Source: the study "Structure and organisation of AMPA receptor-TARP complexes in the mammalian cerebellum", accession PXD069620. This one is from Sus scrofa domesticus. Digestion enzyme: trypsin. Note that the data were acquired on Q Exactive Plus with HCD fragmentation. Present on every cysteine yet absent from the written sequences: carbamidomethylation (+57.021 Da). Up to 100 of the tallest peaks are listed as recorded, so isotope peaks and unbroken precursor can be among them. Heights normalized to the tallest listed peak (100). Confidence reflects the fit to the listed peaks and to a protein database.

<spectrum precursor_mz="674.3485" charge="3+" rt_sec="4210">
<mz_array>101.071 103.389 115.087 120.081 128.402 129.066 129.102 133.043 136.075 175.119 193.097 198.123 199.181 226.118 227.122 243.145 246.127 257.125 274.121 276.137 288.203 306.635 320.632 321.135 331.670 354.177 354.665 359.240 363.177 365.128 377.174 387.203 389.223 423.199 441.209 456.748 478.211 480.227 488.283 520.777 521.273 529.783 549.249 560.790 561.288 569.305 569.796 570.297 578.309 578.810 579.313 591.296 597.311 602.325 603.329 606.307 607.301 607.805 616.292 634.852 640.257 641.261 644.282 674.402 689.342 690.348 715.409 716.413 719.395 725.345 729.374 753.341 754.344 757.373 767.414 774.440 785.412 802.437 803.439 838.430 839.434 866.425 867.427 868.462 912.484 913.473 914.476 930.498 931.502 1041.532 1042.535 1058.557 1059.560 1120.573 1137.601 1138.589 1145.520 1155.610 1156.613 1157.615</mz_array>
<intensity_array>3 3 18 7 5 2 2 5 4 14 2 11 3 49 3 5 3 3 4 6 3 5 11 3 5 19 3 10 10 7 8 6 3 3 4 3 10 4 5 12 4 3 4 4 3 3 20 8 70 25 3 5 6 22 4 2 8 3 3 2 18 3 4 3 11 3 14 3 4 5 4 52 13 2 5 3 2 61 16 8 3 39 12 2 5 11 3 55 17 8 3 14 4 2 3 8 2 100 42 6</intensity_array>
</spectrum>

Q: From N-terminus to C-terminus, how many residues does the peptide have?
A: 17 amino acid residues.

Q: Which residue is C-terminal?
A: R, arginine.

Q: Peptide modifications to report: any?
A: Yes, list oxidation on M1.

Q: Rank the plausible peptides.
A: M(+15.99)KGFCLIPQQSINEAIR [very high]

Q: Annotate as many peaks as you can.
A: 1155.610 (y10) | 578.309 (y10²⁺) | 802.437 (y7) | 930.498 (y8) | 753.341 (b6) | 226.118 (internal-PQ) | 1156.613 (y10 isotope) | 866.425 (b7) | 578.810 (y10²⁺ isotope) | 602.325 (y5) | 569.796 (y10-NH3²⁺) | 354.177 (internal-PQQ) | 640.257 (b5) | 931.502 (y8 isotope) | 803.439 (y7 isotope) | 175.119 (y1) | 715.409 (y6) | 1058.557 (y9) | 754.344 (b6 isotope) | 867.427 (b7 isotope) | 520.777 (y9-H2O²⁺) | 689.342 (b6-CH4SO) | 913.473 (y8-NH3) | 320.632 (b5²⁺) | 198.123 (internal-PQ-CO) | 359.240 (y3) | 478.211 (internal-GFCL) | 1041.532 (y9-NH3) | 570.297 (y10-NH3²⁺ isotope) | 377.174 (b6²⁺) | 1138.589 (y10-NH3) | 838.430 (a7) | 120.081 (imm. F) | 365.128 (internal-GFC) | 276.137 (b2) | 1157.615 (y10 2nd isotope) | 387.203 (internal-CLI) | 725.345 (a6) | 133.043 (imm. C(cam)) | 912.484 (y8-H2O) | 488.283 (y4) | 274.121 (internal-CL) | 603.329 (y5 isotope) | 1059.560 (y9 isotope) | 480.227 (b4) | 441.209 (internal-PQQS) | 521.273 (y9-H2O²⁺ isotope) | 456.748 (y8-H2O²⁺) | 1042.535 (y9-NH3 isotope) | 101.071 (imm. Q) | 257.125 (internal-QQ) | 579.313 (y10²⁺ 2nd isotope) | 716.413 (y6 isotope) | 690.348 (b6-CH4SO isotope) | 1137.601 (y10-H2O) | 641.261 (b5 isotope) | 321.135 (b5²⁺ isotope) | 288.203 (y2) | 914.476 (y8-NH3 isotope) | 227.122 (internal-PQ isotope) | 569.305 (y10-H2O²⁺) | 246.127 (internal-CL-CO) | 839.434 (a7 isotope) | 529.783 (y9²⁺) | 785.412 (y7-NH3) | 634.852 (y11²⁺)

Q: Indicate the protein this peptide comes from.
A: Glutamate receptor (GRIA1, A0A8D1UTC3), residues 839 to 855 (not unique: other genes encoding it, 1).

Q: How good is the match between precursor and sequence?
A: We calculate m/z 674.3484, so the error is +0.1 ppm.